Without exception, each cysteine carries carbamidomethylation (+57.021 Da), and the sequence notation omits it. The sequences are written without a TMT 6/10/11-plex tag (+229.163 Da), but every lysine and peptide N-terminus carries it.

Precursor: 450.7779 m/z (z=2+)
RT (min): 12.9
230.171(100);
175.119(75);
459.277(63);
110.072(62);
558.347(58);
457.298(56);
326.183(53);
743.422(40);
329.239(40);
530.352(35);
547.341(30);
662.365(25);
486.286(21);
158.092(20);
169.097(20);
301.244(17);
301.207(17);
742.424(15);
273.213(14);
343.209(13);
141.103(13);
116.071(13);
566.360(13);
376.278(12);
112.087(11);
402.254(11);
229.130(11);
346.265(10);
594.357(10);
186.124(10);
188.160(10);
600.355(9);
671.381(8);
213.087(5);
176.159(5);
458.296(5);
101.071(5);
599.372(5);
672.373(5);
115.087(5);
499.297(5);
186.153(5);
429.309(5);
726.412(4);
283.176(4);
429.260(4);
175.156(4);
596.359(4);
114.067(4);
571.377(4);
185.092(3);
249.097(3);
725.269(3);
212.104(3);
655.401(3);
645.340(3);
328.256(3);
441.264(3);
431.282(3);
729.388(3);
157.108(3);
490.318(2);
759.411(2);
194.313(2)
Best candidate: ATVGPAR
Conf.: doubtful, 30%
Next best: ATGVAPR [doubtful, 20%]; ATVGAPR [doubtful, 20%]
Observed mass: 899.541 Da
Explained peaks (first sequence): 175.119 (y1); 343.209 (y3); 499.297 (y5); 600.355 (y6); 301.207 (b1); 402.254 (b2); 558.347 (b4); 655.401 (b5); 157.108 (y1-H2O); 158.092 (y1-NH3); 229.130 (y2-NH3); 326.183 (y3-NH3); 273.213 (a1); 530.352 (a4); 112.087 (immonium R-NH3); 230.171 (cleaved tag)

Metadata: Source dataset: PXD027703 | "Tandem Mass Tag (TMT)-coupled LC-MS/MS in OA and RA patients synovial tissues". The sample was sourced from Homo sapiens. Experimental condition: run type: fraction series; material: synovial tissue; mixed groups: rheumatoid arthritis pools and osteoarthritis pools; extract: high pH reversed-phase peptide fraction. The peptides come from proteins digested with trypsin. Recorded with HCD fragmentation (instrument: Q Exactive).